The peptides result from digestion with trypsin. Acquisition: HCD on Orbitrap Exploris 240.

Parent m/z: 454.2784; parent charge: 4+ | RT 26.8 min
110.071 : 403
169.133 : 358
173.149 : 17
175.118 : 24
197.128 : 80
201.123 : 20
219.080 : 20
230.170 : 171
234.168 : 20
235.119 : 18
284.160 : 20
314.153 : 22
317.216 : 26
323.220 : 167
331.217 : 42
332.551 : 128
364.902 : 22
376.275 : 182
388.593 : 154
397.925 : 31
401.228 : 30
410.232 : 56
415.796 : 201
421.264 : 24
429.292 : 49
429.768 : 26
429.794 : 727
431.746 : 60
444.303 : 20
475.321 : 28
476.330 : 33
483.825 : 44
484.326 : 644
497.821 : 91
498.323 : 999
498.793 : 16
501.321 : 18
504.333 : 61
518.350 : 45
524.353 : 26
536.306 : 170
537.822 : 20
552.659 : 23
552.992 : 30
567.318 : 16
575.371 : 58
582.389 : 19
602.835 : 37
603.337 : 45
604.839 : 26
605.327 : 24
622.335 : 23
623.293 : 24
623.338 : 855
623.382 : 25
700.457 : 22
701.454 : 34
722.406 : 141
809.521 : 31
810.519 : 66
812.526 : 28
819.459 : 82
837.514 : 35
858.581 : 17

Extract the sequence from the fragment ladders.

The neutral mass of the precursor (m/z 454.2784, 4+) is 1813.084 Da.

y fragments, read from the C-terminus, starting with one water and one proton (19.018):
y1 376.275: +357.257 = K(+229.16)
y2 536.306: +160.031 = C(+57.02)
y3 623.338: +87.032 = S
y4 722.406: +99.068 = V
y5 819.459: +97.053 = P
From the final y ion to the whole peptide (MH+): 994.63 = an open gap

b ions in order from the N-terminus, measured from a proton (1.007):
b1 331.217: +330.210 = T with the terminal +229.16
b2 444.303: +113.086 = L/I
b3 501.321: +57.018 = G
b4 858.581: +357.260 = K(+229.16)

From b 858.581, y 819.459 and the neutral mass: 137.06 = H

[TMT6plex]-TLGK[TMT6plex]HPVSC[Carbamidomethyl]K[TMT6plex] matches; calculated mass 1813.085 Da. The steps do not tell L from I, so the letters chosen there are not shown by the ladders.

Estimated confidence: 0.99
Fragment matches: y1+ = 376.275; y2+ = 536.306; y3+ = 623.338; y4+ = 722.406; y5+ = 819.459; y5++ = 410.232; b1+ = 331.217; b2+ = 444.303; b3+ = 501.321; b4+ = 858.581; b4++ = 429.794; b5++ = 498.323; b5+++ = 332.551; b6+++ = 364.902; b7+++ = 397.925; y3-H2O+ = 605.327; y5-H2O++ = 401.228; PV-CO internal = 169.133; PV internal = 197.128; HP internal = 235.119; PVS internal = 284.160; immonium H = 110.071; cleaved tag = 230.170